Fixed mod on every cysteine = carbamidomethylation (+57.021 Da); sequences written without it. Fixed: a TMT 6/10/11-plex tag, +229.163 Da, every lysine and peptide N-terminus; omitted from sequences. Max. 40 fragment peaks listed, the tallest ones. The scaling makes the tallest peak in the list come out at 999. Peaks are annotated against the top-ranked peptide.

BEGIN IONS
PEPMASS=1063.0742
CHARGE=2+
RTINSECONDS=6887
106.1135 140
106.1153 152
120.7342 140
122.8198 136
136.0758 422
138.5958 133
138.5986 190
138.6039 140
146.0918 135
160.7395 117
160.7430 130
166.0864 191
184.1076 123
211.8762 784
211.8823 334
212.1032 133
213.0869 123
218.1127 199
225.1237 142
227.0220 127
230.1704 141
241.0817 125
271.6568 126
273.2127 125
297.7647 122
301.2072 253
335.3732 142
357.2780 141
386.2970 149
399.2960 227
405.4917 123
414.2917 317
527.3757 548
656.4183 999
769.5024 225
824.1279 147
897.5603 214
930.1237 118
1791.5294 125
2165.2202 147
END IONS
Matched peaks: 656.4183 b4; 527.3757 b3; 136.0758 immonium Y; 414.2917 b2; 301.2072 b1; 769.5024 b5; 897.5603 b6; 166.0864 y1; 386.2970 a2; 230.1704 whole tag; 273.2127 a1
Top hit: ALLELQLDAEELYQTF, low, 60%
Measured neutral mass: 2124.134 Da

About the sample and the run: The sample is from Drosophila melanogaster. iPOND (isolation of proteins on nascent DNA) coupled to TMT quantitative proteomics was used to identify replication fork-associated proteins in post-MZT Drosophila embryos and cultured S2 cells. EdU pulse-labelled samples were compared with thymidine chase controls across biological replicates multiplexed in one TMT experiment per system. EdU pulse (about 10 min) or thymidine chase (30 min), formaldehyde fixation, click biotinylation, streptavidin capture; trypsin digestion, TMT10plex labelling, MudPIT LC-MS/MS on Exploris 480 (embryos) or Q Exactive HF (S2 cells), Proteome Discoverer search results. Sample conditions: material: whole embryos; time: 3-5 h after egg laying (post-MZT); extract: iPOND streptavidin pull-down of EdU-labelled nascent chromatin; multiplexed conditions: EdU pulse and thymidine chase replicates. Protein cleavage by trypsin. Fragmentation type: HCD.